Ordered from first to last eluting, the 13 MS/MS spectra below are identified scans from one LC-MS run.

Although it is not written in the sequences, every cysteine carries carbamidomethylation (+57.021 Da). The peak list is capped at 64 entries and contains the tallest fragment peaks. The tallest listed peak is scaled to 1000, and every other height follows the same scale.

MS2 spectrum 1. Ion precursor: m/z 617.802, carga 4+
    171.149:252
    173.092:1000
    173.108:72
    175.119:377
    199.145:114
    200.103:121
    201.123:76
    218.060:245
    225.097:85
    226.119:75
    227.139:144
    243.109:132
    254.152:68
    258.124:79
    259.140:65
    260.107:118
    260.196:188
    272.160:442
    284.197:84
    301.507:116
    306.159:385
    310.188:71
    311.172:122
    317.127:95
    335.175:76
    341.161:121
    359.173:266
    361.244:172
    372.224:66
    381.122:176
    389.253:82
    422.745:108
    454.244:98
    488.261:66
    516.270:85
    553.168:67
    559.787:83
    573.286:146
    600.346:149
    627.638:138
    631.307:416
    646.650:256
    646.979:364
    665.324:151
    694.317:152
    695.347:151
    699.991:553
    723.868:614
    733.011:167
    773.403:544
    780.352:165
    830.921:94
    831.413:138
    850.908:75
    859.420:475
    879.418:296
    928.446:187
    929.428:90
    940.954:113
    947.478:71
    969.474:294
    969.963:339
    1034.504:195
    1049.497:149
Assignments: y1 +R = 175.119; y5 = 488.261; y8^2 +SLR = 422.745; y12^2 = 631.307; y13^2 +K = 695.347; y14^2 +G = 723.868; y15^2 +V = 773.403; y16^2 +D = 830.921; y17^2 +G = 859.420; y17^3 = 573.286; y18^2 +Y = 940.954; y18^3 = 627.638; y19^2 +G = 969.474; y19^3 = 646.650; y20^2 +C = 1049.497; y20^3 = 699.991; y21^3 +V = 733.011; b2 +TA = 173.092; b3 +V = 272.160; y17-17^2 = 850.908; b3-18 = 254.152; int VV-28 = 171.149; int VV = 199.145; int SL = 201.123; int CG = 218.060; int GQG = 243.109; int VC = 260.107; int VCG = 317.127; int VVC = 359.173; int CGY = 381.122; y19^3 M+1 = 646.979
Best hit: TAVVCGYGDVGKGCAESLRGQGAR
Probability: 0.99

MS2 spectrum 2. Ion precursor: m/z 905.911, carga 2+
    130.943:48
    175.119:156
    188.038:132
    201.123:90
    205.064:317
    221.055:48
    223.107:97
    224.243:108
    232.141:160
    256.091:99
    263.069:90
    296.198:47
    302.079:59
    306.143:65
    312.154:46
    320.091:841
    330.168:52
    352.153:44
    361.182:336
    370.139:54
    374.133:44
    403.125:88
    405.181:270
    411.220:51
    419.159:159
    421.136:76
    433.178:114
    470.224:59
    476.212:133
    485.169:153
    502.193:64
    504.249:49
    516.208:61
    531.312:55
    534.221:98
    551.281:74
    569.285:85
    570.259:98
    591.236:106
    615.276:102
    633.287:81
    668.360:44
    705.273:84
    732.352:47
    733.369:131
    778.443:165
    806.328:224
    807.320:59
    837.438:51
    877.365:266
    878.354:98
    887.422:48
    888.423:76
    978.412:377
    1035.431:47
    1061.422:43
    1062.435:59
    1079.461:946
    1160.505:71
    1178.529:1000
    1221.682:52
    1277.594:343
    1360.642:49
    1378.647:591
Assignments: y1 +R = 175.119; y2 +G = 232.141; y3 +E = 361.182; y4 +D = 476.212; y5 +D = 591.236; y6 +N = 705.273; y7 +T = 806.328; y8 +A = 877.365; y9 +T = 978.412; y10 +T = 1079.461; y11 +V = 1178.529; y12 +V = 1277.594; y13 +T = 1378.647; b2 +GM(+15.99) = 205.064; b3 +D = 320.091; b4 +I = 433.178; b5 +T = 534.221; b6 +V = 633.287; b7 +V = 732.352; y10-17 = 1062.435; y11-18 = 1160.505; y13-18 = 1360.642; b3-64 = 256.091; b3-18 = 302.079; b5-64 = 470.224; b5-18 = 516.208; b6-18 = 615.276; b7-64 = 668.360; a4 = 405.181; int TV = 201.123; int M(+15.99)D = 263.069; int DIT-18 = 312.154; int DIT = 330.168
Best hit: GM(+15.99)DITVVTTATNDDEGR
Probability: 0.99

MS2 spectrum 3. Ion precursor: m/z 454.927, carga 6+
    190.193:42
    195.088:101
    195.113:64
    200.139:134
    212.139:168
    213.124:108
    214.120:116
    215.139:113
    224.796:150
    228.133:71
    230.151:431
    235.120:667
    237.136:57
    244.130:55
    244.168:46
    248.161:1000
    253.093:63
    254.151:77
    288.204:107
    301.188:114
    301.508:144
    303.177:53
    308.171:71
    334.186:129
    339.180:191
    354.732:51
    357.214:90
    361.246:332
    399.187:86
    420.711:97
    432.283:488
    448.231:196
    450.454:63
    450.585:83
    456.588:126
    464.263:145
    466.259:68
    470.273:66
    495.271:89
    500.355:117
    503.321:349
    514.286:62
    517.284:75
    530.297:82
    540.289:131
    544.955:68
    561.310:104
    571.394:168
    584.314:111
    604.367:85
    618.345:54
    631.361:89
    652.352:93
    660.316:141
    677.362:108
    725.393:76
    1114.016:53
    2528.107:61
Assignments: y2 +TK = 248.161; y3 +I = 361.246; y4 +A = 432.283; y5 +A = 503.321; y6 +T = 604.367; b2 +TK = 230.151; b4 +PH = 464.263; b14^3 = 495.271; b2-18 = 212.139; b2-17 = 213.124; b9-17^2 = 466.259; int GH = 195.088; int NI-28 = 200.139; int VN = 214.120; int TI = 215.139; int NI = 228.133; int PH = 235.120; int HV = 237.136; int TAA = 244.130; int DH = 253.093; int IGH = 308.171; int PHV = 334.186; int LTAA = 357.214; int PHVN = 448.231
Best hit: TKPHVNIGTIGHIDHGKTTLTAAITK
Probability: 0.90

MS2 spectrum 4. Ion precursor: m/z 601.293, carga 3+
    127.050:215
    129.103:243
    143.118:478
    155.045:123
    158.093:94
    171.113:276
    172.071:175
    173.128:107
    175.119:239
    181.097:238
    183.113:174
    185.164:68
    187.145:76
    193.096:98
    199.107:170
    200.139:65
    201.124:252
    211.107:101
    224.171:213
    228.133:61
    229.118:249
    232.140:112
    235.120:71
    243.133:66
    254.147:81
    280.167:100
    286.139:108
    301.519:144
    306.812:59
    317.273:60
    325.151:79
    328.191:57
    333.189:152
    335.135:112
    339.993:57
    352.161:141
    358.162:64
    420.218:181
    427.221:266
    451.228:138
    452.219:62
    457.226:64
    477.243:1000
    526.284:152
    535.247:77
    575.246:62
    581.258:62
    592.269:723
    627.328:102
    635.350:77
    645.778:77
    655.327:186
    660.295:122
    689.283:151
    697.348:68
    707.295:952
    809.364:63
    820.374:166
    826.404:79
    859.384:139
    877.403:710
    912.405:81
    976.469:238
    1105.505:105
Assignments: y1 +R = 175.119; y2 +G = 232.140; y3 +T = 333.189; y4 +S = 420.218; y5 +G = 477.243; y6 +D = 592.269; y7 +D = 707.295; y8 +L = 820.374; y9 +G = 877.403; y10 +V = 976.469; y11 +E = 1105.505; b2 +GN = 172.071; b7 = 697.348; b8 +E = 826.404; y1-17 = 158.093; y6-17 = 575.246; y7-18 = 689.283; y9-18 = 859.384; b2-17 = 155.045; b4-18 = 352.161; b5-18 = 451.228; b5-17 = 452.219; b6-17 = 581.258; b8-17 = 809.364; int GL-28 = 143.118; int GL = 171.113; int TV-28 = 173.128; int PT-18 = 181.097; int TV-18 = 183.113; int PT = 199.107; int TV = 201.124; int VE-18 = 211.107; int VE = 229.118; int EVG = 286.139; int EVE = 358.162; int PTVE = 427.221; int VEVE = 457.226; int PTVEV = 526.284; int PTVEVE = 655.327
Best hit: GNPTVEVEVGLDDGSTGR
Probability: 0.99

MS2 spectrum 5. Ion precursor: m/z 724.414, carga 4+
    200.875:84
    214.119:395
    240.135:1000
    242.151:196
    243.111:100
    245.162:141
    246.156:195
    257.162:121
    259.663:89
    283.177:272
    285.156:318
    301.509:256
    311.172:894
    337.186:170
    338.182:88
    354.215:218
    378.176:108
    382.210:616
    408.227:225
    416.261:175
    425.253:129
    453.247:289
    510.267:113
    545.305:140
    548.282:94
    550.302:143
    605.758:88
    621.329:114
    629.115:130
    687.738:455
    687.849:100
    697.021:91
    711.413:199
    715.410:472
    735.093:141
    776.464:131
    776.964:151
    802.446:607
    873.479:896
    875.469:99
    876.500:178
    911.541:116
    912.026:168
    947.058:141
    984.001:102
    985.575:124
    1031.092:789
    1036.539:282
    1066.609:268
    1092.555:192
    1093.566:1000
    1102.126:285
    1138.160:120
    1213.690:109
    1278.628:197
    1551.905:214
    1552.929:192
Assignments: y9 = 985.575; y11 +EV = 1213.690; y14 +PKL = 1551.905; y14^2 = 776.464; y17^2 +AQA = 911.541; y18^2 +A = 947.058; y20^2 +PA = 1031.092; y20^3 = 687.738; y21^2 +A = 1066.609; y21^3 = 711.413; y22^2 +A = 1102.126; y22^3 = 735.093; b3 +AAA = 214.119; b4 +P = 311.172; b5 +A = 382.210; b7 +PA = 550.302; b8 +A = 621.329; a4 = 283.177; a5 = 354.215; int AAP = 240.135; int AAAA = 285.156; int APAP = 337.186; int PAPAA = 408.227; int QAPK = 425.253; int PAAAAA = 453.247; int PAAAQA = 510.267; y14^2 M+1 = 776.964
Best hit: AAAPAPAAAAAPAAAQAPKLEVSPLRGQTVK
Probability: 0.90
Probable co-eluting peptide: AVGQGYASGLEGIAR [z=2] - y2 = 246.156; y4 = 416.261; y5 = 545.305; y7 = 715.410; y8 = 802.446; y9 = 873.479; y10 = 1036.539; y11 = 1093.566

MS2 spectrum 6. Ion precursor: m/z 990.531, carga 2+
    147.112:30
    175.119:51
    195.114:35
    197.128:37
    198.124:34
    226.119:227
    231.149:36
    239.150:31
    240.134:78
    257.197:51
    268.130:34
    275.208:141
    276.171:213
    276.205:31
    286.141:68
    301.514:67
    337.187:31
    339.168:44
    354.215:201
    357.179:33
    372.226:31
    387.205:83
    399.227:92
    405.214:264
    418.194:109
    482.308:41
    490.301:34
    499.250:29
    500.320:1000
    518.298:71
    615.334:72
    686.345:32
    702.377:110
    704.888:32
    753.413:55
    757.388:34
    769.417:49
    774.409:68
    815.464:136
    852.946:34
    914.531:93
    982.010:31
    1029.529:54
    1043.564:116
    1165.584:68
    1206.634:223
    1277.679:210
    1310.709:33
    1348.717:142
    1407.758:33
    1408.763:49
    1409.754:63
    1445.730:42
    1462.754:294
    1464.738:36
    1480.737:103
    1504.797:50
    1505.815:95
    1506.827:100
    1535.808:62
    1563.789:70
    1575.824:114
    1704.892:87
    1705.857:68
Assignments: y1 +K = 147.112; y2 +K = 275.208; y4 +PQ = 500.320; y6 +SD = 702.377; y7 +L = 815.464; y8 +V = 914.531; y9 +E = 1043.564; y10 +Y = 1206.634; y11 +A = 1277.679; y12 +A = 1348.717; y13 +N = 1462.754; y14 +I = 1575.824; y15 +E = 1704.892; y15^2 = 852.946; b2 +FK = 276.171; b3 +E = 405.214; b4 +I = 518.298; b7 +NAA = 774.409; b10 +YEV = 1165.584; b13 +LSD = 1480.737; b15 +PQ = 1705.857; y2-18 = 257.197; y4-18 = 482.308; y13-17 = 1445.730; b3-18 = 387.205; b6-17 = 686.345; b7-17 = 757.388; a4 = 490.301; prec-17^2 = 982.010; int PQ-28 = 198.124; int PQ = 226.119; int EIN-18 = 339.168; int PQK = 354.215; int EIN = 357.179
Best hit: FKEINAAYEVLSDPQKK
Probability: 0.99

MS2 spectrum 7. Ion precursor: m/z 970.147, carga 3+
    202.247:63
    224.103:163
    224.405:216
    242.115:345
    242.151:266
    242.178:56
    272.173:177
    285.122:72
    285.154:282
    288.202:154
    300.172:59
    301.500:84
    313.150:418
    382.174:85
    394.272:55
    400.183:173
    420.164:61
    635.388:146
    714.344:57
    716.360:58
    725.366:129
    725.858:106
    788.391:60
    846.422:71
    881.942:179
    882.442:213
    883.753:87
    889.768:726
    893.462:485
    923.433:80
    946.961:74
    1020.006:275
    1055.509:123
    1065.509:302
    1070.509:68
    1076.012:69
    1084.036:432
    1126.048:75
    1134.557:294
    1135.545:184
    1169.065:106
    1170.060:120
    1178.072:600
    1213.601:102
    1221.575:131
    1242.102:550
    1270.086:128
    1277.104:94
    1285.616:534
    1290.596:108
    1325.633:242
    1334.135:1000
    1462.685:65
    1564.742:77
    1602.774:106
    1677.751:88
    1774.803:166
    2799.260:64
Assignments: y7 = 893.462; y9 +GD = 1065.509; y12^2 +LRD = 725.366; y14^2 +LE = 846.422; y15^2 +A = 881.942; y17^2 +FE = 1020.006; y18^2 +A = 1055.509; y19^2 +G = 1084.036; y20^2 +T = 1134.557; y21^2 +S = 1178.072; y22^2 +A = 1213.601; y23^2 +G = 1242.102; y24^2 +S = 1285.616; y25^2 +P = 1334.135; y25^3 = 889.768; b3 +AAV = 242.151; y12-18^2 = 716.360; y20-17^2 = 1126.048; y21-18^2 = 1169.065; y24-17^2 = 1277.104; y25-17^2 = 1325.633; int PSG-18 = 224.103; int PSG = 242.115; int PSGA = 313.150; int PSGAS = 400.183; y15^2 M+1 = 882.442
Best hit: AAVPSGASTGAFEALELRDGDQNRYQGK
Probability: 0.99

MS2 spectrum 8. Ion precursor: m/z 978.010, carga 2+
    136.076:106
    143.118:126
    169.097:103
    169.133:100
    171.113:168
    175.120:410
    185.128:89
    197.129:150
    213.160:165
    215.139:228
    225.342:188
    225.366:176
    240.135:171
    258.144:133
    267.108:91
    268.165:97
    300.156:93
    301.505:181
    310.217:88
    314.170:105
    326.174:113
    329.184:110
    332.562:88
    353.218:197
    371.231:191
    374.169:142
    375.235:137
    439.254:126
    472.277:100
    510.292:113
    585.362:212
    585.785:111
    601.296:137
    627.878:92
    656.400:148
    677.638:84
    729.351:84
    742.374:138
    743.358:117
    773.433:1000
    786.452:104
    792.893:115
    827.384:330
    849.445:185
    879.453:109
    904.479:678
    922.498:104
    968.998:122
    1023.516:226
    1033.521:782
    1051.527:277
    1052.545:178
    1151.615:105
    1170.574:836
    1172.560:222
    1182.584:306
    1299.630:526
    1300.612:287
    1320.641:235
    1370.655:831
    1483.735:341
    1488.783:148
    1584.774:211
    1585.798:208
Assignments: y1 +R = 175.120; y3 +SI = 375.235; y7 = 773.433; y8 +M = 904.479; y9 +E = 1033.521; y10 +H = 1170.574; y10^2 = 585.785; y11 +E = 1299.630; y12 +A = 1370.655; y13 +L = 1483.735; y13^2 = 742.374; y14 +T = 1584.774; y14^2 = 792.893; y15^2 +I = 849.445; b2 +KE = 258.144; b3 +I = 371.231; b4 +T = 472.277; b5 +L = 585.362; b6 +A = 656.400; b8 +EH = 922.498; b9 +E = 1051.527; b10 +M = 1182.584; b2-18 = 240.135; b3-18 = 353.218; prec-18^2 = 968.998; int GL-28 = 143.118; int GL = 171.113; int LA = 185.128; int IT-18 = 197.129; int IT = 215.139; int EH = 267.108; int PGL = 268.165; int LAE = 314.170
Best hit: KEITLAEHEMPGLMSIR
Probability: 0.95

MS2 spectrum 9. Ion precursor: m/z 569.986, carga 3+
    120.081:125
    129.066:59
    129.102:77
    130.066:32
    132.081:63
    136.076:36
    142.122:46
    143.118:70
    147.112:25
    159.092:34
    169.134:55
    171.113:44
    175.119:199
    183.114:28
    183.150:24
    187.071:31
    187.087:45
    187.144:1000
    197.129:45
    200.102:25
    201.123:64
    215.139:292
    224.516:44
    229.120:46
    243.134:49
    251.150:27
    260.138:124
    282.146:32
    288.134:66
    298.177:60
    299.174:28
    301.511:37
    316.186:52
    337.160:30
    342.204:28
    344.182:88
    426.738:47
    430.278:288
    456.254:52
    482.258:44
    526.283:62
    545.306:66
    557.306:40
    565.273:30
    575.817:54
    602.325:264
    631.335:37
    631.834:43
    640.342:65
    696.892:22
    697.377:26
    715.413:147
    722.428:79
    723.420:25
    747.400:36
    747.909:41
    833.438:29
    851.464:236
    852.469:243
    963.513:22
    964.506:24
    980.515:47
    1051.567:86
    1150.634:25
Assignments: y1 +R = 175.119; y4 +GVV = 430.278; y5 +D = 545.306; y6 +G = 602.325; y7 +L = 715.413; y8 +H = 852.469; y8^2 = 426.738; y9 +Q = 980.515; y10 +A = 1051.567; y10^2 = 526.283; y11 +V = 1150.634; y11^2 = 575.817; y12^2 +E = 640.342; y13^2 +L = 696.892; y14^2 +T = 747.400; b2 +TL = 215.139; b3 +T = 316.186; y9-17 = 963.513; y9-17^2 = 482.258; y12-17^2 = 631.834; b2-18 = 197.129; b3-18 = 298.177; a2 = 187.144; int VA-28 = 143.118; int VA = 171.113; int AQ = 200.102; int EV-28 = 201.123; int EV = 229.120; int LE = 243.134; int HL = 251.150; int VAQ = 299.174; int AQH = 337.160; int LEV = 342.204; int TLE = 344.182; y14^2 M+1 = 747.909
Best hit: TLTLEVAQHLGDGVVR
Probability: 0.99

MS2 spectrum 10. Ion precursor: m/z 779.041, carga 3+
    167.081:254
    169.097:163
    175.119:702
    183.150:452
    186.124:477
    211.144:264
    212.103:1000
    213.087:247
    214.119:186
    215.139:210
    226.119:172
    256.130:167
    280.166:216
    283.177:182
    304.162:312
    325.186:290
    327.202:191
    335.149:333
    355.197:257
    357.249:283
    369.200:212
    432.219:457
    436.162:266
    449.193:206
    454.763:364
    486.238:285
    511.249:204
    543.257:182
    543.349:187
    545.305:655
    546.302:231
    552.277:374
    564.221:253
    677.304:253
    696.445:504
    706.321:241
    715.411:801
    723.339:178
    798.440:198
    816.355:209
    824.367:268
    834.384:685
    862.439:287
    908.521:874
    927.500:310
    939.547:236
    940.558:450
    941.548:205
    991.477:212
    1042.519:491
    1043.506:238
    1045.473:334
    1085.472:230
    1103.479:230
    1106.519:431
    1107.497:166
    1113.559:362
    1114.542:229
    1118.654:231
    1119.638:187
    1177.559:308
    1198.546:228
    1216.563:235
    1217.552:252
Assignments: y1 +R = 175.119; y2 +E = 304.162; y3 +Q = 432.219; y4 +L = 545.305; y6 +GL = 715.411; y7 +M(+15.99) = 862.439; y8 +E = 991.477; y9 +D = 1106.519; y10 +A = 1177.559; b5 = 486.238; b6 +G = 543.257; b7 +Y = 706.321; b8 +Q = 834.384; b10 +PN = 1045.473; y9-64 = 1042.519; y10-64 = 1113.559; int PSA = 256.130; int PNL = 325.186; int PSAV = 355.197; int PNLAD = 511.249
Best hit: MPSAVGYQPNLADEM(+15.99)GLLQER
Probability: 0.99
Probable co-eluting peptide: LSYEGEHWTLPLPDGPGKPIK [z=3] - y3 = 357.249; y7 = 696.445; b7 = 816.355; y9 = 908.521; b9 = 1103.479; y11 = 1118.654; b10 = 1216.563

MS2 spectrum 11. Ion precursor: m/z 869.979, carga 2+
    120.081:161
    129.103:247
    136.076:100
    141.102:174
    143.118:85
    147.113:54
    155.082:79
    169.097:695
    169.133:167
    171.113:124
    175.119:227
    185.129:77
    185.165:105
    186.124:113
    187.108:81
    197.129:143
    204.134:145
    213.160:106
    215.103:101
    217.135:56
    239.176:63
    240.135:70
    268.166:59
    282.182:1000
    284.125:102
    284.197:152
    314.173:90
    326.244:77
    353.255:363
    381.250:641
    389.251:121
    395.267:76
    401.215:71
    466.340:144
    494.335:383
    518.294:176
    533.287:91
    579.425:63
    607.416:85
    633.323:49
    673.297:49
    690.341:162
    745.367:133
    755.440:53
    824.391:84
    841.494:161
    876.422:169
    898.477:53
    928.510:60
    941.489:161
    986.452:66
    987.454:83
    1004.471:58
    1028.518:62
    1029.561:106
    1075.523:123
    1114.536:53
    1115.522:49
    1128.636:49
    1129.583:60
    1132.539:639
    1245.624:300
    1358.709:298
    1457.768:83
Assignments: y1 +K = 147.113; y2 +G = 204.134; y4 +GK = 389.251; y5 +E = 518.294; y6 +D = 633.323; y7 +G = 690.341; y8 +W = 876.422; y10 +AQ = 1075.523; y11 +G = 1132.539; y12 +L = 1245.624; y13 +L = 1358.709; y14 +V = 1457.768; b2 +PA = 169.097; b3 +L = 282.182; b4 +V = 381.250; b5 +L = 494.335; b6 +L = 607.416; y1-18 = 129.103; y2-18 = 186.124; y2-17 = 187.108; y9-17 = 987.454; y11-18 = 1114.536; y11-17 = 1115.522; a2 = 141.102; a4 = 353.255; a5 = 466.340; a6 = 579.425; int LG-28 = 143.118; int LG = 171.113; int AL = 185.129; int LV-28 = 185.165; int LV = 213.160; int ALV = 284.197; int LVL = 326.244
Best hit: PALVLLGAQWGDEGKGK
Probability: 0.99

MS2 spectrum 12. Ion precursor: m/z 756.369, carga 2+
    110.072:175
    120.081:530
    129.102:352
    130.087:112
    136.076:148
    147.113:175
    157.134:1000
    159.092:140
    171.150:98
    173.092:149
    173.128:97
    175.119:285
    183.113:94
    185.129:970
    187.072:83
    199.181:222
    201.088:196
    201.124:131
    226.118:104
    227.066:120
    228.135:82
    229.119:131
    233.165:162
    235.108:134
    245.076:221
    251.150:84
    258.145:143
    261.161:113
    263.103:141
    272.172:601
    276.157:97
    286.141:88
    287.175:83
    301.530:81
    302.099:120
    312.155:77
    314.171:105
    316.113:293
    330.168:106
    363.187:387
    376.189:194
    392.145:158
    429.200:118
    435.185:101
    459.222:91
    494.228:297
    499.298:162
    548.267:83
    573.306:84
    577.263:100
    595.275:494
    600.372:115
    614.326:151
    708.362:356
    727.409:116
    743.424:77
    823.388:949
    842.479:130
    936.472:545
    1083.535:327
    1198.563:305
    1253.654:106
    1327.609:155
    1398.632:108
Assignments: y1 +K = 147.113; y2 +E = 276.157; y3 +S = 363.187; y4 +M = 494.228; y5 +T = 595.275; y6 +I = 708.362; y7 +D = 823.388; y8 +I = 936.472; y9 +F = 1083.535; y10 +D = 1198.563; y11 +E = 1327.609; y12 +A = 1398.632; b2 +LA = 185.129; b3 +E = 314.171; b4 +D = 429.200; y1-18 = 129.102; y1-17 = 130.087; y2-18 = 258.145; y5-18 = 577.263; a2 = 157.134; int AE-28 = 173.092; int AE = 201.088; int ID-28 = 201.124; int ED-18 = 227.066; int ID = 229.119; int FI-28 = 233.165; int DF-28 = 235.108; int ED = 245.076; int FI = 261.161; int DF = 263.103; int DIT-18 = 312.155; int AED = 316.113; int DIT = 330.168; int DFI = 376.189; int EDF = 392.145; imm. F = 120.081
Best hit: LAEDFIDITMSEK
Probability: 0.99

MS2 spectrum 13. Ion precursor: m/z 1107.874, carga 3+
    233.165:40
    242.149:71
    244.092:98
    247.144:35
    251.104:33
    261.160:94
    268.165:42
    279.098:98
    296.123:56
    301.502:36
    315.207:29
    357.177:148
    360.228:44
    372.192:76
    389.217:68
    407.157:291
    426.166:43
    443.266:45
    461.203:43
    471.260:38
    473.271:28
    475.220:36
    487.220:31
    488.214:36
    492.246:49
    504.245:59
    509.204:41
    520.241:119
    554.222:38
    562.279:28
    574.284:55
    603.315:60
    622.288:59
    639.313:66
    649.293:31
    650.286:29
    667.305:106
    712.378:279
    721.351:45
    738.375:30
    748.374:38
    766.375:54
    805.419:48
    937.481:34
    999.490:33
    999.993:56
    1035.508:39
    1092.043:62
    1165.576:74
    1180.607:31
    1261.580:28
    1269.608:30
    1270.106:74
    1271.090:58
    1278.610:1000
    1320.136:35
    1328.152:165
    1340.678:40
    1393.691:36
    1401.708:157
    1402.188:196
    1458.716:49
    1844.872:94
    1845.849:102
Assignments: y5 = 712.378; y14^2 = 805.419; y18^2 = 999.490; y20^2 +NA = 1092.043; y21^2 +F = 1165.576; y23^2 +PE = 1278.610; y24^2 +V = 1328.152; y25^2 +F = 1401.708; b2 +YD = 279.098; b3 +Q = 407.157; b4 +L = 520.241; b5 +F = 667.305; b6 +V = 766.375; y9-17 = 1180.607; y23-18^2 = 1269.608; y23-17^2 = 1270.106; b5-18 = 649.293; b5-17 = 650.286; b6-18 = 748.374; a2 = 251.104; a4 = 492.246; a5 = 639.313; int LF-28 = 233.165; int QL = 242.149; int DQ = 244.092; int FV = 247.144; int LF = 261.160; int DQL = 357.177; int LFV = 360.228; int QLF = 389.217; int PEFN = 488.214; int DQLF = 504.245; y18^2 M+1 = 999.993
Best hit: YDQLFVPEFNAGAMENAGAVTIRDQYVFR
Probability: 0.90

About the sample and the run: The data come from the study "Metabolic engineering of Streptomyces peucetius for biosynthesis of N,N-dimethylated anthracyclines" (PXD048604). Source species: Streptomyces peucetius subsp. caesius. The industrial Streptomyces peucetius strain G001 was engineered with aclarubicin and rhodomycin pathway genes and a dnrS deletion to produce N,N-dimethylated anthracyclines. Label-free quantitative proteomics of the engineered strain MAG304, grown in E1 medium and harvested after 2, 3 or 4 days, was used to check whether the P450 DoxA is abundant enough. Proteolytic enzyme: trypsin. The instrument was Q Exactive HF, and the fragmentation method was HCD.